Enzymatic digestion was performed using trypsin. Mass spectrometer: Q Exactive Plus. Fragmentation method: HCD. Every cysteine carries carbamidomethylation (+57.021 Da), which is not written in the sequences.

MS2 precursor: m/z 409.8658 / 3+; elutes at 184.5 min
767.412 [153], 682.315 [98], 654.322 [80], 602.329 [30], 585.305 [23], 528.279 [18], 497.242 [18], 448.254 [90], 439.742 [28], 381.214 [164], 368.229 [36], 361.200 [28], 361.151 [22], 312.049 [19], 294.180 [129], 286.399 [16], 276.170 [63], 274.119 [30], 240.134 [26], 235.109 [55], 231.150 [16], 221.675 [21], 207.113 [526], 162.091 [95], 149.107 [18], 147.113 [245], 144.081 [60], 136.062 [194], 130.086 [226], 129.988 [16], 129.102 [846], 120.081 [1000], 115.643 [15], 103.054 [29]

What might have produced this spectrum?
SFKLS(ph)GFSFK
Reliability: almost certain, 99%

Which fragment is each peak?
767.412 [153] [y7-H3PO4], 682.315 [98] [?], 654.322 [80] [y6-H3PO4], 602.329 [30] [b6-H3PO4], 585.305 [23] [y5], 528.279 [18] [y4], 497.242 [18] [y8^2+], 448.254 [90] [y8-H3PO4^2+], 439.742 [28] [?], 381.214 [164] [y3], 368.229 [36] [?], 361.200 [28] [?], 361.151 [22] [?], 312.049 [19] [?], 294.180 [129] [y2], 286.399 [16] [?], 276.170 [63] [y2-H2O], 274.119 [30] [?], 240.134 [26] [?], 235.109 [55] [b2], 231.150 [16] [?], 221.675 [21] [?], 207.113 [526] [a2], 162.091 [95] [?], 149.107 [18] [?], 147.113 [245] [y1], 144.081 [60] [?], 136.062 [194] [?], 130.086 [226] [y1-NH3], 129.988 [16] [?], 129.102 [846] [y1-H2O], 120.081 [1000] [immonium F], 115.643 [15] [?], 103.054 [29] [?]

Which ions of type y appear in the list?
y1, y2, y3, y4, y5 and y8.